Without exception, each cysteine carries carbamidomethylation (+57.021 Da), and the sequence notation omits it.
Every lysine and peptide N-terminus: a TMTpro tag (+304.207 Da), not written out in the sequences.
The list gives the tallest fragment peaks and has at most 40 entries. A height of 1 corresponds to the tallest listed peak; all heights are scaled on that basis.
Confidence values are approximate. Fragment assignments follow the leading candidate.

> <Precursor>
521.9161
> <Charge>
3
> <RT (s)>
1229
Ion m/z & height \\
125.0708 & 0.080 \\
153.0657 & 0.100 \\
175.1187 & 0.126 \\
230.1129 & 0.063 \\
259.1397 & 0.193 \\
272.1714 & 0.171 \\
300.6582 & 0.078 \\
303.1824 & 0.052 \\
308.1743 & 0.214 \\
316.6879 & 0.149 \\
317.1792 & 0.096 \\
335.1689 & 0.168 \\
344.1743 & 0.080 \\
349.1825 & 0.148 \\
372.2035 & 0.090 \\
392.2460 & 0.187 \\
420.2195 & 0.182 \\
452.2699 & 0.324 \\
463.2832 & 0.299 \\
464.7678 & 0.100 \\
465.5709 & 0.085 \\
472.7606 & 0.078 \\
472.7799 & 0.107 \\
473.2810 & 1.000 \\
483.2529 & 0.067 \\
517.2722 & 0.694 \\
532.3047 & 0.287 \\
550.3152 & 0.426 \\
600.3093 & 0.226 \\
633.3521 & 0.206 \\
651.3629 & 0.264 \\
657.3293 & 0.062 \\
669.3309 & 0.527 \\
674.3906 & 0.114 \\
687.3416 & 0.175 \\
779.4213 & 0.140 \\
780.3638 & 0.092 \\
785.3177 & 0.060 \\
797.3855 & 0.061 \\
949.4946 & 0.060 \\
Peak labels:
- 175.1187: y(1)
- 230.1129: int TQ
- 259.1397: y(5)²⁺
- 300.6582: y(6)-H3PO4²⁺
- 344.1743: y(7)-H3PO4²⁺
- 349.1825: y(3)
- 392.2460: b(1)
- 420.2195: y(4)
- 463.2832: b(2)
- 517.2722: y(5)
- 532.3047: b(3)-H2O
- 550.3152: b(3)
- 600.3093: y(6)-H3PO4
- 633.3521: b(4)-H2O
- 651.3629: b(4)
- 687.3416: y(7)-H3PO4
- 779.4213: b(5)
- 785.3177: y(7)
- 949.4946: b(7)-H3PO4
Candidate: SASTQST(ph)PASSR
Conf.: very strong, 98%
Not ruled out: none
Modifications: phosphorylation on T7 | Molecular formula: C53[13C]7H104N17[15N]2O27P | Calculated mass: 1562.7262 Da | Mass error: +0.2 ppm | Intensity explained: 51% | Cleavages seen: 9 of 11 | Source protein: Spectrin beta chain, non-erythrocytic 1 (SPTBN1, Q01082) | Species: Homo sapiens | Residues whose order the peaks leave open: S6-T7

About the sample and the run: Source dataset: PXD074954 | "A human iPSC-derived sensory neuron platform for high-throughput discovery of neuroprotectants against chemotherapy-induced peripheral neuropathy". The sample is from Homo sapiens. Enzymatic digestion was performed using trypsin. MS/MS on Orbitrap Ascend, fragmentation by HCD.